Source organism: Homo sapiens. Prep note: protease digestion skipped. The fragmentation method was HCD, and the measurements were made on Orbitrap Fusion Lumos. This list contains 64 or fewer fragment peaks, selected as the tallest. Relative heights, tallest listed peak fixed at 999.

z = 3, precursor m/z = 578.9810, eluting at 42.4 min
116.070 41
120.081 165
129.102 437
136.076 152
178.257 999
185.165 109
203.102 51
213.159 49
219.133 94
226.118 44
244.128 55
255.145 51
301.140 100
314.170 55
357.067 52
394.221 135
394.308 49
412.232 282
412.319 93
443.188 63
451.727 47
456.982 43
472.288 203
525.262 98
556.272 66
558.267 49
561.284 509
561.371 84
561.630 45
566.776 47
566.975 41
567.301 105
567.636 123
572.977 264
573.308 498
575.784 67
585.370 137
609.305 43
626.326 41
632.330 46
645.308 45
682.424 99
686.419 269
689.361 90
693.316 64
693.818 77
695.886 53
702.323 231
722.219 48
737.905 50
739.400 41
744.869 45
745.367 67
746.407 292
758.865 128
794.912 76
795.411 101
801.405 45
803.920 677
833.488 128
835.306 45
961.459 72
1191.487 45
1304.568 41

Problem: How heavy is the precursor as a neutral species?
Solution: 1733.921 Da, which is the difference m/z − 1.00728 multiplied by 3.

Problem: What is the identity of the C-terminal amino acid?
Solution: The residue is arginine (R).

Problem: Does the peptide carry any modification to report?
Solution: The answer is no.

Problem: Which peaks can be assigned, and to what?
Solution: 472.29 (y4) | 585.37 (y5) | 686.42 (y6) | 833.49 (y7) | 695.89 (y11++) | 746.41 (y12++) | 803.92 (y13++) | 244.13 (b2) | 801.41 (b6) | 451.73 (b7++) | 525.26 (b8++) | 575.78 (b9++) | 632.33 (b10++) | 255.15 (y2-NH3) | 794.91 (y13-H2O++) | 795.41 (y13-NH3++) | 226.12 (b2-H2O) | 566.78 (b9-H2O++) | 572.98 (p-H2O+++) | 573.31 (p-NH3+++) | 120.08 (Imm-F) | 136.08 (Imm-Y)

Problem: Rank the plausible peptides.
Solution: KDTYRHTFTLSLPR (99%)